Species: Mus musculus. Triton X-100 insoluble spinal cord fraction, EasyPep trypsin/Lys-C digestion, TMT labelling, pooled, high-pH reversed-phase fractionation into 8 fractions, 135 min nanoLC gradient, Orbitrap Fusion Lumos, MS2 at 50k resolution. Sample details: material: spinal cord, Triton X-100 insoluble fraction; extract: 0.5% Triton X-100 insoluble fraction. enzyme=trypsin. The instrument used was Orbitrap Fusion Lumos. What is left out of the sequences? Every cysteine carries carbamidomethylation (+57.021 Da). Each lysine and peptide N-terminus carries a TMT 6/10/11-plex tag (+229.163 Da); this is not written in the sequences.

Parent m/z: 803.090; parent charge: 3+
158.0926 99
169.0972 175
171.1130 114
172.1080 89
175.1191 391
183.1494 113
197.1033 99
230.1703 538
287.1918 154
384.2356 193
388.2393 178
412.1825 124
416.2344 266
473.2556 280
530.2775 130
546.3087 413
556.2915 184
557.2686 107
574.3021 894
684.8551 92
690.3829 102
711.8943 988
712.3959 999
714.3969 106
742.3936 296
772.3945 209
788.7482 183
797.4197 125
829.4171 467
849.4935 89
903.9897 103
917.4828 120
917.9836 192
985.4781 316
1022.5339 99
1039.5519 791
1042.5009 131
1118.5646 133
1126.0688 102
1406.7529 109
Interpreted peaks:
158.0926	y1-NH3
169.0972	int(PA)
171.1130	int(GL)
175.1191	y1
230.1703	intact tag
287.1918	b1
384.2356	int(GLGR)
388.2393	a2
412.1825	int(PAAGD)
416.2344	b2
473.2556	b3
546.3087	a4
556.2915	b4-H2O
557.2686	y5-NH3
574.3021	b4
684.8551	b13^2
711.8943	y14^2
712.3959	y14^2 13C
714.3969	a6
742.3936	b6
772.3945	y7
797.4197	parent-NH3^3
829.4171	y8
917.4828	b18^2
917.9836	b18^2 13C
985.4781	b9
1022.5339	y10-NH3
1039.5519	y10
1042.5009	b10
Likeliest peptide: GEGTPAAGDGLGRPLGPTPSQSR, almost certain, 99%
Modifications: only the fixed ones; Elemental formula: C98[13C]4H168N31[15N]O35; Bond coverage: 12 of 22; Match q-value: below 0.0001; Protein match: Solute carrier family 12 member 2 (Slc12a2, P55012); Organism: Mus musculus; Residues the ladder does not order: P5-A6, A7-D9, L11-R13, P14-L15, P17-T18, P19-S22